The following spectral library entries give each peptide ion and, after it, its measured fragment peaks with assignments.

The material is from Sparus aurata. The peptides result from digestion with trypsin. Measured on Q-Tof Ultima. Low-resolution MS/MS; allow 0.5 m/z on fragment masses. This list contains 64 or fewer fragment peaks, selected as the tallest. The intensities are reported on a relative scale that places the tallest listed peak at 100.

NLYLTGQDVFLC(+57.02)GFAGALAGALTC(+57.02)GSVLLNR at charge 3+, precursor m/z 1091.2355
    289.2:16 y(2)
    325.2:14
    373.2:16 b(3)-H2O
    391.2:53 b(3)
    402.2:29 y(3)
    455.2:19
    501.2:20
    504.3:19 b(4)
    515.3:50 y(4)
    588.3:22 b(5)-NH3
    605.3:25 b(5)
    614.4:22 y(5)
    701.4:23 y(6)
    733.4:24
    753.4:24
    758.4:48 y(7)
    776.3:26
    790.4:27 b(7)
    918.5:68 y(8)
    920.5:21
    971.9:24
    972.4:20
    1004.4:30 b(9) or y(20)++
    1019.5:90 y(9)
    1021.5:21
    1114.0:29
    1114.5:23 y(10)-H2O
    1132.6:58 y(10)
    1134.5:36 y(22)++
    1151.5:33 b(10)
    1203.6:39 y(11)
    1260.7:100 y(12)
    1263.7:33
    1331.7:59 y(13)
    1441.7:72 y(28)++
    1443.7:22
    2055.9:64
Probability: 99%

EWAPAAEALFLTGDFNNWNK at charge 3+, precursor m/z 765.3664
    229.1:15
    233.2:18
    240.1:36
    244.2:29 y(2)-NH3
    261.1:41 y(2)
    262.1:18
    270.1:29
    272.1:39
    274.1:21
    280.1:17
    288.1:34 a(2)
    298.1:50 b(2)-H2O
    301.1:21
    316.1:20 b(2)
    323.2:17
    325.2:18
    341.2:20
    351.2:22
    369.2:87 b(3)-H2O
    387.2:21 b(3)
    391.2:26
    412.2:26
    415.2:16
    422.2:18
    428.3:26
    440.2:100
    447.2:33 y(3)
    453.2:17
    466.2:25 b(4)-H2O
    482.2:18
    509.2:16
    511.2:21
    525.3:33
    537.2:29 b(5)-H2O
    544.2:17 y(4)-NH3 or b(10)++
    553.3:44
    555.3:16 b(5)
    561.3:28 y(4)
    569.2:16
    608.3:25 b(6)-H2O
    615.2:16
    624.3:17
    626.3:22 b(6)
    632.2:16
    675.3:28 y(5)
    700.3:26
    737.3:24 b(7)-H2O or b(14)++
    755.3:51 b(7)
    805.3:19 y(6)-NH3
    808.3:22 b(8)-H2O
    822.4:40 y(6)
    825.3:18
    826.3:62 b(8)
    892.5:49
    937.4:22 y(7)
    939.4:24 b(9)
    991.5:16
    994.4:51 y(8)
    1060.5:17
    1078.5:17 y(9)-NH3
    1093.6:16
    1095.4:44 y(9)
    1173.6:18
    1208.5:16 y(10)
Probability: 99%

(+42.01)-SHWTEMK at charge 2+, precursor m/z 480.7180
    129.1:7 y(1)-H2O
    175.1:11
    197.1:6
    221.1:4
    225.1:8
    231.1:7
    239.1:4 a(2)
    241.1:10
    249.1:16 b(2)-H2O
    251.1:6
    253.1:4
    260.2:5 y(2)-H2O
    267.1:34 b(2)
    269.1:9
    270.1:7
    278.2:18 y(2)
    279.1:4
    284.2:5
    286.2:8
    288.2:5
    296.2:6
    307.7:5
    324.2:11
    325.2:6
    366.2:4
    372.2:4
    383.2:5
    384.2:4
    389.2:9 y(3)-H2O
    399.2:10
    401.2:7
    407.2:6 y(3)
    417.2:8
    418.2:13
    425.2:7 a(3)
    427.2:4
    440.3:5
    444.3:5
    453.2:11 b(3)
    455.2:5
    458.2:5
    472.3:8
    489.3:5
    498.3:7
    508.3:8 y(4)
    515.3:16
    517.3:17
    536.3:15 b(4)-H2O
    554.3:14 b(4)
    559.3:4
    570.3:19
    579.3:4
    587.3:100
    597.4:6
    614.4:67
    665.3:9 b(5)-H2O
    672.4:5
    683.4:8 b(5)
    694.4:11 y(5)
    700.4:9
    717.4:5
    828.5:4
    844.5:4
    866.5:4
Probability: 95%

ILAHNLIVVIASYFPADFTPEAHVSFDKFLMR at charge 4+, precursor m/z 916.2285
    254.2:9
    284.1:35 y(4)++
    298.2:6 b(3)
    325.2:7
    403.2:11
    407.2:6 a(4)
    431.2:13
    435.2:12 b(4)
    437.8:11 b(8)++
    501.2:7
    503.3:8
    504.3:7
    514.3:11
    532.3:15 b(5)-NH3
    534.3:9
    549.3:23 b(5)
    577.4:6
    634.4:9 a(6)
    645.4:11 b(6)-NH3
    648.4:8
    662.4:39 b(6)
    679.4:10
    694.4:53 y(5)
    737.4:6
    747.5:13 a(7)
    758.5:6 b(7)-NH3
    761.5:23
    775.5:49 b(7)
    809.5:10 y(6)
    844.5:6
    846.6:7 a(8)
    857.5:6 b(8)-NH3
    860.6:25
    869.5:6
    874.6:93 b(8)
    938.5:6 y(7)-H2O
    945.7:13 a(9)
    956.6:9 y(7)
    973.7:100 b(9)
    984.5:7
    1032.6:7
    1043.6:44 y(8)
    1083.6:6
    1086.8:18 b(10)
    1091.6:6
    1125.6:6 y(9)-NH3
    1142.7:28 y(9)
    1157.8:8 b(11)
    1207.7:7
    1226.8:18 b(12)-H2O
    1271.7:11
    1279.7:30 y(10)
    1350.8:26 y(11)
    1389.9:8 b(13)-H2O
    1414.7:8
    1479.8:10 y(12)
    1559.9:10 y(13)-NH3
    1576.9:94 y(13)
    1678.0:23 y(14)
    1825.0:11 y(15)
    1940.0:7 y(16)
    2010.1:7
    2108.1:41 y(18)
    2255.2:12 y(19)
Probability: 99%

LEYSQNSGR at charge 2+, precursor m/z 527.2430
    175.1:11 y(1)
    185.2:25
    212.1:6
    215.2:38 a(2)
    216.1:10
    223.1:6
    243.2:22 b(2)
    255.1:7
    261.2:7
    265.1:6
    271.2:6
    288.2:7
    309.2:10
    310.2:6
    319.2:13 y(3)
    327.2:31
    330.2:6
    341.2:6
    342.2:11
    352.2:8
    358.2:22
    361.2:6
    369.2:6
    370.2:8
    387.2:8
    402.2:6
    416.2:14 y(4)-NH3
    425.8:7
    433.3:20 y(4)
    437.3:15
    438.3:14
    439.3:6
    451.3:8
    455.3:100
    457.2:8
    474.2:15
    484.3:8
    491.3:6
    509.3:7
    543.3:10 y(5)-H2O
    544.3:16 y(5)-NH3
    561.3:20 y(5)
    562.3:10 y(5) iso1
    563.3:6
    574.3:11
    579.4:24
    585.3:9
    602.3:19
    613.3:7
    630.3:7 y(6)-H2O
    631.3:10 y(6)-NH3
    648.4:63 y(6)
    694.4:15
    737.4:34
    765.4:16
    793.4:9 y(7)-H2O
    794.4:8
    811.4:70 y(7)
    833.5:9
    841.5:24
    850.5:9
    922.5:7 y(8)-H2O
    940.5:17 y(8)
    1052.6:14
Probability: 99%

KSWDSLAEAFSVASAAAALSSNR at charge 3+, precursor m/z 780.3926
    175.1:12 y(1)
    212.1:8
    214.1:8
    217.1:10
    230.1:10
    240.1:11
    258.2:13
    272.1:19 y(2)-NH3
    283.2:9
    288.1:16
    289.2:10 y(2)
    301.2:11
    311.2:8
    316.2:10
    327.2:11
    342.2:8
    354.2:11
    359.2:13 y(3)-NH3 or b(6)++
    371.2:12
    372.2:9
    376.2:28 y(3)
    387.3:10
    398.2:10
    443.2:7
    446.2:17 y(4)-NH3
    459.2:10 b(8)++
    463.2:60 y(4)
    517.3:13 b(4)
    559.3:11 y(12)++ or y(5)-NH3
    571.3:8
    576.3:58 y(5)
    630.3:9 y(6)-NH3
    647.4:76 y(6)
    699.4:14 b(6)-H2O
    701.4:8 y(7)-NH3
    717.4:26 b(6)
    718.4:90 y(7)
    746.5:13
    770.4:8 b(7)-H2O
    771.4:8 b(7)-NH3 or y(8)-H2O
    788.4:24 b(7)
    789.5:100 y(8)
    857.5:9
    860.5:44 y(9)
    872.5:7
    899.5:11 b(8)-H2O
    917.5:59 b(8)
    947.5:81 y(10)
    970.5:12 b(9)-H2O
    988.5:81 b(9)
    990.6:28
    1000.6:15 y(11)-H2O
    1018.6:63 y(11)
    1057.6:16
    1077.6:24
    1117.6:18 y(12)
    1135.6:18 b(10)
    1187.6:8 y(13)-NH3
    1190.7:8
    1204.6:71 y(13)
    1222.6:40 b(11)
    1275.7:10
    1303.7:11 b(12)-H2O
    1461.8:8 b(14)-H2O
Probability: 99%